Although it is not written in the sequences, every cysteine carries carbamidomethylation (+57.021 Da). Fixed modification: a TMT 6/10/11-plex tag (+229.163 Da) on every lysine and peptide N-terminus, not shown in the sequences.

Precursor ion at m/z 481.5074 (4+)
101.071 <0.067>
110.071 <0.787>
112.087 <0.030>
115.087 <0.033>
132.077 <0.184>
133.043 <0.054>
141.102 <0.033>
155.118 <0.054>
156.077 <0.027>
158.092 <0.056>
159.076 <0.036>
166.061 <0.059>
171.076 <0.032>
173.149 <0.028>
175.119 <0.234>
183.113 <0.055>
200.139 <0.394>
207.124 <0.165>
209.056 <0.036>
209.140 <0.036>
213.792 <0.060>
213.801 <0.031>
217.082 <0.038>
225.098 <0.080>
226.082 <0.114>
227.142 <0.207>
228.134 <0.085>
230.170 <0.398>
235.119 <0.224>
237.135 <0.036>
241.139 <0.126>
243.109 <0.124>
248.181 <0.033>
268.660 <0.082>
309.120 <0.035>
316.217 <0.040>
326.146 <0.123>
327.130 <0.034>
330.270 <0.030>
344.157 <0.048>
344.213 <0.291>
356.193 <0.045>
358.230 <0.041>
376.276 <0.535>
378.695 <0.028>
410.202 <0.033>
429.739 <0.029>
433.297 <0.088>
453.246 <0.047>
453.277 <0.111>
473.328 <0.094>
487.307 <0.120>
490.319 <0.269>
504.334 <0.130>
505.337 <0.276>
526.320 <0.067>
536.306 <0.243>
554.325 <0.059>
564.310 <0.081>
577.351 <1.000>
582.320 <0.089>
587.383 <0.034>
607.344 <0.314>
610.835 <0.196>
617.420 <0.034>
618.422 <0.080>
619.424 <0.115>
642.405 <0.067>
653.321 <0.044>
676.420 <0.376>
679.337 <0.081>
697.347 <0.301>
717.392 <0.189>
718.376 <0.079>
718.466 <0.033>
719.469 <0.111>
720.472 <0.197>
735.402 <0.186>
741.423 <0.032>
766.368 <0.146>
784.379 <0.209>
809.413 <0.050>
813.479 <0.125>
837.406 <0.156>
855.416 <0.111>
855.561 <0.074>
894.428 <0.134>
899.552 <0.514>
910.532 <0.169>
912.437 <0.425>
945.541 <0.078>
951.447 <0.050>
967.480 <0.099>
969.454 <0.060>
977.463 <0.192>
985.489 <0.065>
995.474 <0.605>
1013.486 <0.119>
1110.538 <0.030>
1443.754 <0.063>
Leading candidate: NHTDSAGTPHVSGGK
Probability: 99%
Could also be: none close
Modifications: only the fixed ones; Theoretical neutral mass: 1922.0012 Da; Precursor error: -0.4 ppm; Cleavages seen: 14 of 14; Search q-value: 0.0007; Protein match: Sickle tail protein homolog (KIAA1217, Q5T5P2); Protein's organism: Homo sapiens; Measured neutral mass: 1922.000 Da; Stretches of unproven order: none
What each peak is:
mz,ion
110.071,immonium H
159.076,internal SA
207.124,internal PH-CO
209.140,internal HV-CO
217.082,internal TD
230.170,intact tag
235.119,internal PH
237.135,internal HV
241.139,b2^2+
316.217,a1
344.213,b1
376.276,y1
433.297,y2
453.277,a2
490.319,y3
554.325,a3
564.310,b3-H2O
577.351,y4
582.320,b3
676.420,y5
679.337,b4-H2O
697.347,b4
766.368,b5-H2O
784.379,b5
813.479,y6
837.406,b6-H2O
855.416,b6
894.428,b7-H2O
910.532,y7
912.437,b7
985.489,a8
995.474,b8-H2O
1013.486,b8
1110.538,b9

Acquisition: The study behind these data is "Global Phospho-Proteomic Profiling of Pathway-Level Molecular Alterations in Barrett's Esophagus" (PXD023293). Sample source (organism): Homo sapiens. Experimental condition: material: esophageal biopsy; multiplexed: Barrett's esophagus, paired adjacent normal and non-Barrett's control biopsies. Digested with trypsin. Source instrument: Q Exactive HF-X. The peak lists were processed by MaxQuant, which moves fragments of known charge to their 1+ m/z.